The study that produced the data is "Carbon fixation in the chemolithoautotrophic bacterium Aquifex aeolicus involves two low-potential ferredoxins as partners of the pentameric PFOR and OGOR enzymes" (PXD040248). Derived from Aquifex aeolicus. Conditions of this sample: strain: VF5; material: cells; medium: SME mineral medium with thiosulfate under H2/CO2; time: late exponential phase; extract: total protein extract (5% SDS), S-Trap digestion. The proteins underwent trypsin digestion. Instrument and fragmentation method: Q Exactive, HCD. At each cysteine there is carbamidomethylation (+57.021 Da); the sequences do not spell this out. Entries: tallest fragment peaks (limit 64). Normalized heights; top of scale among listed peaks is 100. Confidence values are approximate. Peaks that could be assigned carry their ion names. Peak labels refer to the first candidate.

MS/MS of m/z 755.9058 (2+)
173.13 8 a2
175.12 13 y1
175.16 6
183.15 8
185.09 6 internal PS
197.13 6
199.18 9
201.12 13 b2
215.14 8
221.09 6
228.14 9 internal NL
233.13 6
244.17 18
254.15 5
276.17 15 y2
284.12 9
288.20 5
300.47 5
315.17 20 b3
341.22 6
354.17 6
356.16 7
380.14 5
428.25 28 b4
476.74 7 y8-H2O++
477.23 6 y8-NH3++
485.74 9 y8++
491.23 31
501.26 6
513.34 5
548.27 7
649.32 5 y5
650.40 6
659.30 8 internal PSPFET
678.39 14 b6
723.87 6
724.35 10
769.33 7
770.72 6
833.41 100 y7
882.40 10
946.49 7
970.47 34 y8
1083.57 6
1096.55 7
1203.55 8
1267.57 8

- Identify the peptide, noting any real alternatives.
  TVNLLHPSPFETR (confidence 99%)

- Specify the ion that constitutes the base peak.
  Peak at m/z 833.41, assigned y7: the last 7 residues (PSPFETR), charge 1+.